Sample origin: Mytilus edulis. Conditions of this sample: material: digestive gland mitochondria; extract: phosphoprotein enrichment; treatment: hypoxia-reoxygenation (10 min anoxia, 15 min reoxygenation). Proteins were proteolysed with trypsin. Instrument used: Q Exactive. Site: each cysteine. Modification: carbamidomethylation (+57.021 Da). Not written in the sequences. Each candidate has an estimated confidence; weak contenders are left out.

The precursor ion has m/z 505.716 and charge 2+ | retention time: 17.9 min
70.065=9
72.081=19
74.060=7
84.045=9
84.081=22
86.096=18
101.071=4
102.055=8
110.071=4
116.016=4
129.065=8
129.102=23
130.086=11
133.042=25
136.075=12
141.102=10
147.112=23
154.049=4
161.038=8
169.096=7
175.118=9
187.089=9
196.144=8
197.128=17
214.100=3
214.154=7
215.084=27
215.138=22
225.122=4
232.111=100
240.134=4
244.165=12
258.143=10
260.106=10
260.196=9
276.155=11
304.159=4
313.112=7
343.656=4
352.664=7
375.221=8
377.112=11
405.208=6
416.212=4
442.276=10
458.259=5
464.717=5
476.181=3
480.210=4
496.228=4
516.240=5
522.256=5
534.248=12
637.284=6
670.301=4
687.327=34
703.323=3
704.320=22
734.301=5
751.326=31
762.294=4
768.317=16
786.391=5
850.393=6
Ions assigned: 147.112 -> y1, 276.155 -> y2, 375.221 -> y3, 522.256 -> y4, 637.284 -> y5, 751.326 -> y6, 850.393 -> y7, 260.106 -> b2, 129.102 -> y1-H2O, 130.086 -> y1-NH3, 258.143 -> y2-H2O, 458.259 -> y4-CH4SO, 687.327 -> y6-CH4SO, 734.301 -> y6-NH3, 786.391 -> y7-CH4SO, 133.042 -> a1, 232.111 -> a2, 377.112 -> int NDM(+15.99), 476.181 -> int VNDM(+15.99), 72.081 -> immonium V, 84.045 -> immonium E-H2O, 84.081 -> immonium K-NH3, 102.055 -> immonium E
Interpretation: CVNDM(+15.99)VEK
Conf.: 0.99
Other candidates: none found
PTMs: oxidation on M5 | Molecular formula: C39H67N11O16S2 | Monoisotopic mass: 1009.4209 Da | Backbone bonds with an ion: 7 of 7 | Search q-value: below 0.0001 | Residues whose order the peaks leave open: none